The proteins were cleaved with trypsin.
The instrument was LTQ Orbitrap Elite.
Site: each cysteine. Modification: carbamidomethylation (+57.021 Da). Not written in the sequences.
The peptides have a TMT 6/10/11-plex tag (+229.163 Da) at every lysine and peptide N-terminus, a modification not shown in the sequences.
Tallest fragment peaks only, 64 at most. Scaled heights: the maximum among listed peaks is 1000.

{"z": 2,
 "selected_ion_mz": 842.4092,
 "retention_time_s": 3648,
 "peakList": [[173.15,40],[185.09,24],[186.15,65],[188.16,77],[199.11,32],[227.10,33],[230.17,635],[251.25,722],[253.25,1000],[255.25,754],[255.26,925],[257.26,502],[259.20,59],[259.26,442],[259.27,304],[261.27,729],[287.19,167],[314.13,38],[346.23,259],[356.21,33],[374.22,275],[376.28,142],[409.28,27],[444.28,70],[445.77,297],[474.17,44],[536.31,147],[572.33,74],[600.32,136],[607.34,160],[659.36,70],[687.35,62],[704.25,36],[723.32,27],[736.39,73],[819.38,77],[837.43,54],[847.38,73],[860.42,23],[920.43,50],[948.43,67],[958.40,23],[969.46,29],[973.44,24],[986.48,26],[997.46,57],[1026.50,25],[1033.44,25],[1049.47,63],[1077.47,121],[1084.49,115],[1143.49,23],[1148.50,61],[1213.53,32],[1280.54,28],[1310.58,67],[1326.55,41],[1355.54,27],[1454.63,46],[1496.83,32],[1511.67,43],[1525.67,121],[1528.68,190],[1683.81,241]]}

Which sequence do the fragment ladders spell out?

The precursor at m/z 842.4092 with charge 2+ has a neutral mass of 1682.804 Da.

Stepping through the y ions from the C-terminus, beginning from water plus a proton (19.018):
y1 376.28: +357.26 = K(+229.16)
y2 536.31: +160.03 = C(+57.02)
y3 607.34: +71.03 = A
y4 736.39: +129.05 = E
y5 837.43: +101.04 = T
y6 997.46: +160.03 = C(+57.02)
y7 1084.49: +87.03 = S
y8 1213.53: +129.04 = E
y9 1310.58: +97.05 = P
Last y -> MH+ (whole peptide): 373.23 = perhaps G + S, after taking off the terminal +229.16 (order unknown)

b ladder, starting at 1.007 for a proton, read from the N-terminus:
b1 287.19: +286.18 = G with the terminal +229.16
b2 374.22: +87.03 = S
b4 600.32: +226.10 = perhaps E + P (order unknown)
b5 687.35: +87.03 = S
b6 847.38: +160.03 = C(+57.02)
b7 948.43: +101.05 = T
b8 1077.47: +129.04 = E
b9 1148.50: +71.03 = A
Delta mass, final b ion to full peptide (MH+ minus water): 517.30 = perhaps C(+57.02) + K(+229.16) (order unknown)

So the match is GSPESCTEACK, and its mass works out to 1682.801 Da.

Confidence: 0.99
Ion assignments:
230.17  intact tag
259.20  a1
287.19  b1
314.13  internal SPE
346.23  a2
356.21  b2-H2O
374.22  b2
376.28  y1
474.17  internal PESC
536.31  y2
572.33  a4
600.32  b4
607.34  y3
659.36  a5
687.35  b5
704.25  internal PESCTE
736.39  y4
819.38  a6
837.43  y5
847.38  b6
920.43  a7
948.43  b7
997.46  y6
1049.47  a8
1077.47  b8
1084.49  y7
1148.50  b9
1213.53  y8
1310.58  y9
1683.81  prec